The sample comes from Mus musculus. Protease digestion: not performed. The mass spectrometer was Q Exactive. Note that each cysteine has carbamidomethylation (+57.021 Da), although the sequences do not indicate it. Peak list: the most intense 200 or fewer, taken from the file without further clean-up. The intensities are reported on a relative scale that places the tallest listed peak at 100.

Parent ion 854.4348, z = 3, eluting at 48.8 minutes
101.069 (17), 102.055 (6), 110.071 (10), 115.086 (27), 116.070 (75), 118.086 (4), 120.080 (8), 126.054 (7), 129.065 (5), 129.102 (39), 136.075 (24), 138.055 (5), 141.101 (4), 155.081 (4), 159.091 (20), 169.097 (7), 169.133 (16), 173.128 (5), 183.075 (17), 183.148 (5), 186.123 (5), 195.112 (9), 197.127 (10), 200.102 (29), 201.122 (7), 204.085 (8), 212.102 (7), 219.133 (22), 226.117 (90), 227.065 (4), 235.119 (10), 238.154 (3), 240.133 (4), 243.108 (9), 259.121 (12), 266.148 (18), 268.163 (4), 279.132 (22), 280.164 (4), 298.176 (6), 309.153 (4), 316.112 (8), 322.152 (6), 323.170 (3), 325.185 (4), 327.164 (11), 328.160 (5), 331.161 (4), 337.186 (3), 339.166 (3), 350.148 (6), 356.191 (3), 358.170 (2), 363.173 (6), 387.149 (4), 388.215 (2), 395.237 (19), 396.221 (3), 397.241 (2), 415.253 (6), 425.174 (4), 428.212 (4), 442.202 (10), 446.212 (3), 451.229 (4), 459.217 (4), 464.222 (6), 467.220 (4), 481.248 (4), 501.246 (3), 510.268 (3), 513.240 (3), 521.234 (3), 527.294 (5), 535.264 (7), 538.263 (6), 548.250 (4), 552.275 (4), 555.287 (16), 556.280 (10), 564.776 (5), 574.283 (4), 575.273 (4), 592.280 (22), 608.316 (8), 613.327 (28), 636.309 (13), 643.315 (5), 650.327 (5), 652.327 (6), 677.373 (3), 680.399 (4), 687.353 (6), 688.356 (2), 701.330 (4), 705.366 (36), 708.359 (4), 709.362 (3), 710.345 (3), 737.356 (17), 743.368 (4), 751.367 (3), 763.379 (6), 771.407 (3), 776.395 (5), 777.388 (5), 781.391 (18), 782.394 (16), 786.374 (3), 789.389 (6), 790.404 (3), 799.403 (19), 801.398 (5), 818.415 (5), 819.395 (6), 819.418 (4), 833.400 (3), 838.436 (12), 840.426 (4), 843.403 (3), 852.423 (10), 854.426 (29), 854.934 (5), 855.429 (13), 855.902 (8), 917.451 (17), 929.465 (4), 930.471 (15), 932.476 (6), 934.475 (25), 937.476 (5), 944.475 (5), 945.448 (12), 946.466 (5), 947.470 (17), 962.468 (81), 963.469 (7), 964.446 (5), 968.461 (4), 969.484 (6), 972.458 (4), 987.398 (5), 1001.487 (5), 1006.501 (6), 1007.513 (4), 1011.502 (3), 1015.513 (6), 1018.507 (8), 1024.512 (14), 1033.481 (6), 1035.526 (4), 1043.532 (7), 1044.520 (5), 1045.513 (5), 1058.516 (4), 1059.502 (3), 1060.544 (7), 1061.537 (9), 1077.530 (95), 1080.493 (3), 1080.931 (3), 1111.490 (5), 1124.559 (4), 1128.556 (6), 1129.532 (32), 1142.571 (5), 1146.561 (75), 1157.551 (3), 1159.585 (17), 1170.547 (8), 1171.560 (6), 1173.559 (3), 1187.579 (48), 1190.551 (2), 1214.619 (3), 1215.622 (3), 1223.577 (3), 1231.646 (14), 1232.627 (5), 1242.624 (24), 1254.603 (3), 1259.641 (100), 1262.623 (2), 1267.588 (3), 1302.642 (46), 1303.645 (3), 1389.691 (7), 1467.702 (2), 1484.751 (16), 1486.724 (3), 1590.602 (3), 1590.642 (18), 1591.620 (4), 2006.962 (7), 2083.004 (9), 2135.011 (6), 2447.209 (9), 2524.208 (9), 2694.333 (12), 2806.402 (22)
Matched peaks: 1259.641 b11 | 1077.530 y9 | 226.117 int. PQ | 962.468 y8-H2O | 1146.561 b10 | 116.070 y1 | 1187.579 y10-H2O | 1302.642 y11 | 705.366 int. PHQTQI | 1129.532 b10-NH3 | 200.102 b2 | 854.426 precursor 3+ | 613.327 int. PQTTGK | 136.075 Imm-Y | 1242.624 b11-NH3 | 592.280 int. PHQTQ | 279.132 y2 | 159.091 Imm-W | 947.470 b17-H2O 2+ | 183.075 b2-NH3 | 917.451 b8 | 555.287 b5 | 1484.751 b13 | 1231.646 a11 | 327.164 int. PQT | 852.423 y7 | 235.119 int. PH | 110.071 Imm-H | 442.202 b4 | 243.108 int. QN | 1018.507 b9 | 1060.544 y18 2+ | 963.469 y8-H2O isotope | 535.264 int. GKWY | 363.173 int. PHQ | 538.263 b5-NH3 | 322.152 int. WY-CO | 1128.556 b10-H2O | 350.148 int. WY | 464.222 int. PHQT | 789.389 b7 | 328.160 b3 | 186.123 int. GK | 650.327 y5 | 564.776 b10-H2O 2+ | 527.294 a5 | 643.315 y11-NH3 2+ | 946.466 y16-H2O 2+ | 325.185 int. NLP | 451.229 int. PQPQ | 552.275 int. PQPQT | 309.153 int. PQT-H2O | 331.161 int. QTT | 428.212 int. PQTT | 708.359 y12 2+ | 425.174 b4-NH3 | 1303.645 y11 isotope | 323.170 int. PQP | 356.191 int. QNL | 751.367 y6 | 501.246 b9-NH3 2+ | 388.215 int. TTGK | 358.170 int. QTQ
Matches:
1) AQQNLPHQTQIPQPQTTGKWYP: 0.99
PTMs: none | Molecular formula: C115H173N33O34 | Theoretical neutral mass: 2560.2823 Da | Bonds covered: 15 of 21 | Protein: Epsilon-sarcoglycan (Sgce, O70258) | Location: 416-437 | Organism: Mus musculus | Measured neutral mass: 2560.283 Da